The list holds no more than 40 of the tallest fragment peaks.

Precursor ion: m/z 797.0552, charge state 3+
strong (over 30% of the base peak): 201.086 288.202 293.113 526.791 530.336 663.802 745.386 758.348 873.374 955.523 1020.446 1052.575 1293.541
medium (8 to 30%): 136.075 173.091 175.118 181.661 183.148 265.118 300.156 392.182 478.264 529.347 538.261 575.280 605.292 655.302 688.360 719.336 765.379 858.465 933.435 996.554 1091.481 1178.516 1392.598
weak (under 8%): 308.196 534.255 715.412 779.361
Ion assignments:
175.118  y1
288.202  y2
575.280  y5
688.360  y6
745.386  y7
858.465  y8
955.523  y9
478.264  y9++
1052.575  y10
526.791  y10++
293.113  b2
392.182  b3
534.255  b5
605.292  b6
719.336  b8
933.435  b10
265.118  a2
308.196  int. PPI
136.075  immonium Y
First choice: YEVAAAGGVDTTSDPPIGLGDDLR [0.99]
Modified residues: none; Chemical formula: C102H161N27O39; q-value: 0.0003; Observed mass: 2388.144 Da; Order not shown by the fragments: Y1-E2, V9-D10, T11-D14, G20-D22
Apparently also in the isolation window: AEVDSAFDGYEFSR/2 at m/z 796.85, with b2 201.086, b3 300.156, y4 538.261, y6 758.348, y7 873.374, y8 1020.446, y9 1091.481, y10 1178.516, y11 1293.541, y12 1392.598

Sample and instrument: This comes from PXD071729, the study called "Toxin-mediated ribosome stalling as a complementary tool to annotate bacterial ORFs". Species of origin: Mycobacterium tuberculosis H37Rv. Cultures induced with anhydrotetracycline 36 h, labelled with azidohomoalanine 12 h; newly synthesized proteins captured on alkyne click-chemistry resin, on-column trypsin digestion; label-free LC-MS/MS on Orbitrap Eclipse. The digestion used trypsin. Instrument = Orbitrap Eclipse.